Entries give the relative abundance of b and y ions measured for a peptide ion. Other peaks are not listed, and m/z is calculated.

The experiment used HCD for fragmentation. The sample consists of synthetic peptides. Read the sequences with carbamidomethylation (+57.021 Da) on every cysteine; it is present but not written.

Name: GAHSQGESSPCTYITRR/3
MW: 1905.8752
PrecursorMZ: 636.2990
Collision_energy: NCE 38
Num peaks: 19
129.066 25 b2
175.119 510 y1
266.125 499 b3
353.157 145 b4
354.711 24 y5²⁺
432.268 30 y3
533.777 249 y8²⁺
545.352 21 y4
577.293 88 y9²⁺
620.809 334 y10²⁺
667.279 24 b7
685.330 69 y11²⁺
708.415 33 y5
713.841 420 y12²⁺
777.870 289 y13²⁺
809.463 28 y6
821.386 999 y14²⁺
841.344 68 b9
1066.546 66 y8

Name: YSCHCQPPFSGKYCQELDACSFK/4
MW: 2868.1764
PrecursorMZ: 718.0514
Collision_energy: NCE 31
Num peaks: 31
147.113 172 y1
251.103 117 b2
294.181 160 y2
354.615 31 b5²⁺
381.213 157 y3
411.133 24 b3
418.644 350 b6²⁺
467.171 259 b7²⁺
515.697 84 b8²⁺
541.244 171 y4
589.231 64 b9²⁺
612.281 362 y5
634.257 32 b15³⁺
646.290 131 y16³⁺
678.641 939 y17³⁺
708.223 177 b5
727.308 387 y6
774.845 38 y12²⁺
803.355 177 y13²⁺
836.281 876 b6
840.392 306 y7
846.871 452 y14²⁺
886.853 30 b14²⁺
902.712 87 y22³⁺
920.406 358 y15²⁺
968.932 844 y16²⁺
969.435 999 y8
1017.458 403 y17²⁺
1097.493 89 y9
1257.524 145 y10
1420.587 151 y11

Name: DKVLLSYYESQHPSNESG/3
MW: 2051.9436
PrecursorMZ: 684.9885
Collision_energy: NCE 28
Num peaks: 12
163.071 725 y2
244.129 142 b2
343.198 212 b3
428.183 141 y8²⁺
456.282 297 b4
569.366 261 b5
656.398 265 b6
819.461 411 b7
881.426 390 b15²⁺
942.391 199 y9
945.947 999 b16²⁺
982.524 186 b8

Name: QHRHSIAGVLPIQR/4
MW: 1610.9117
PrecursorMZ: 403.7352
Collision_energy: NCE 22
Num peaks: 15
175.119 39 y1
257.161 543 y4²⁺
303.178 137 y2
313.703 43 y5²⁺
323.662 12 b5²⁺
367.209 10 b10³⁺
380.204 17 b6²⁺
415.723 18 b7²⁺
416.262 168 y3
444.233 447 b8²⁺
493.768 957 b9²⁺
513.314 999 y4
550.310 196 b10²⁺
887.459 20 b8
986.528 15 b9

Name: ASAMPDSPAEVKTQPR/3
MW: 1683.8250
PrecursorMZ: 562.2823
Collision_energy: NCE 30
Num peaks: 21
159.076 34 b2
175.119 3 y1
230.114 124 b3
272.172 23 y2
315.190 3 y5²⁺
361.154 18 b4
364.724 4 y6²⁺
400.230 8 y3
501.278 45 y4
513.291 128 y9²⁺
556.807 268 y10²⁺
614.320 71 y11²⁺
629.373 52 y5
662.846 999 y12²⁺
763.885 46 y14²⁺
807.401 8 y15²⁺
857.484 34 y7
928.521 20 y8
1025.574 71 y9
1112.606 17 y10
1227.633 13 y11

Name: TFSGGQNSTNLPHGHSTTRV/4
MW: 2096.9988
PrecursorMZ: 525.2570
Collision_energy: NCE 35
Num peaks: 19
249.123 360 b2
336.155 56 b3
375.235 40 y3
379.201 46 y7²⁺
447.731 369 y8²⁺
476.283 36 y4
496.257 999 y9²⁺
552.799 193 y10²⁺
563.315 237 y5
609.821 284 y11²⁺
660.344 250 y12²⁺
692.300 33 b7
700.374 259 y6
703.860 290 y13²⁺
757.395 580 y7
760.882 105 y14²⁺
862.393 35 b17²⁺
894.454 201 y8
991.507 791 y9

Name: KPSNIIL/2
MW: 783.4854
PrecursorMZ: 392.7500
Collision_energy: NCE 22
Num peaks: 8
132.102 268 y1
226.155 14 b2
245.186 56 y2
270.661 22 b5²⁺
327.203 31 b6²⁺
427.230 67 b4
540.314 999 b5
653.398 441 b6